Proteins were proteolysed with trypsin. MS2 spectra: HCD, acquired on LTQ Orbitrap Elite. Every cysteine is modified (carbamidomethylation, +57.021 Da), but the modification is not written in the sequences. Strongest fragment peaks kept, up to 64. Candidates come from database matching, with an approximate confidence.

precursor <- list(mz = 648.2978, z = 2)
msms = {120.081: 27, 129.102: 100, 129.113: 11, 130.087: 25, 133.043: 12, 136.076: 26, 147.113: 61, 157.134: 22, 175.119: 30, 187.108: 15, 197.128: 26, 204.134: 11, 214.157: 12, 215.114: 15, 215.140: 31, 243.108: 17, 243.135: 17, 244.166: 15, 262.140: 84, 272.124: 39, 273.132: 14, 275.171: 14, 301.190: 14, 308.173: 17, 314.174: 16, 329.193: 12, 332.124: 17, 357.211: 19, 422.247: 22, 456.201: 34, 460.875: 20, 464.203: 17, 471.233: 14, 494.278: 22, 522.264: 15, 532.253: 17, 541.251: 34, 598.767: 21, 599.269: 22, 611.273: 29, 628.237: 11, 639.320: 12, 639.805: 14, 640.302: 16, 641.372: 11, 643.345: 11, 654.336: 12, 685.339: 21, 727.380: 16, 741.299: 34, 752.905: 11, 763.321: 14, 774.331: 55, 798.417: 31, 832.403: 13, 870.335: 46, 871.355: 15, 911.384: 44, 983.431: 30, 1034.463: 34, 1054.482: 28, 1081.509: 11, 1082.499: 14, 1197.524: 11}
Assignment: VDGLHYFSDDK (high)
Calculated monoisotopic mass: 1294.5830 Da
Precursor mass error: -1.5 ppm
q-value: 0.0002
Observed mass: 1294.581 Da
Order not shown by the fragments: S8-D9
Annotated peaks: F immonium = 120.081, y1-H2O = 129.102, y1-NH3 = 130.087, Y immonium = 136.076, y1 = 147.113, a2 = 187.108, y2 = 262.140, b3 = 272.124, int GLH = 308.173, y7^2 = 456.201, y4 = 464.203, int GLHY = 471.233, a5 = 494.278, b5 = 522.264, y9-H2O^2 = 532.253, y9^2 = 541.251, y10^2 = 598.767, y10^2 M+1 = 599.269, y5 = 611.273, b6 = 685.339, y6 = 774.331, b7 = 832.403, y7 = 911.384, b9 = 1034.463, y9 = 1081.509